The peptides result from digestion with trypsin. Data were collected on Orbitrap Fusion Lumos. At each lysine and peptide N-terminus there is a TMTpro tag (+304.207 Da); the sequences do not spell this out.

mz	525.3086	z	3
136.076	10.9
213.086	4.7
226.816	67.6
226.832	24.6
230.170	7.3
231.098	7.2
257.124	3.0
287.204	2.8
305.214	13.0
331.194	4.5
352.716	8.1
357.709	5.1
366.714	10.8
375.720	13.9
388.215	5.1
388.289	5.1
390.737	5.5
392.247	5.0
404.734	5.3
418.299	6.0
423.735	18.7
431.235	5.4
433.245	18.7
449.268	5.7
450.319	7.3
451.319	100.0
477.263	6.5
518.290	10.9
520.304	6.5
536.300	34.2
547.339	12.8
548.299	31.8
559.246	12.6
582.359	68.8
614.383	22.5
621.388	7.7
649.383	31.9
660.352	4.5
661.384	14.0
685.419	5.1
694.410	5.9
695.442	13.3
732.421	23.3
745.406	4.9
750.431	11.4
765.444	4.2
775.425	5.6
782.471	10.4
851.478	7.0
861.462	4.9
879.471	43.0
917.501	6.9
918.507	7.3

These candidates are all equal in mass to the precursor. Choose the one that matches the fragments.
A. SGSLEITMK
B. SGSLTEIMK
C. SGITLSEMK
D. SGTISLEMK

Option B.

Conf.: 99%
Annotation: y1+ = 451.319 | y2+ = 582.359 | b6+ = 879.471 | b3+ = 536.300 | b4+ = 649.383 | b5-H2O+ = 732.421 | y3+ = 695.442 | tag ion = 305.214 | b5+ = 750.431 | b3-H2O+ = 518.290 | a4+ = 621.388 | internal TE = 231.098 | a6+ = 851.478 | b2+ = 449.268 | b1+ = 392.247 | b6-H2O+ = 861.462 | internal TE-H2O = 213.086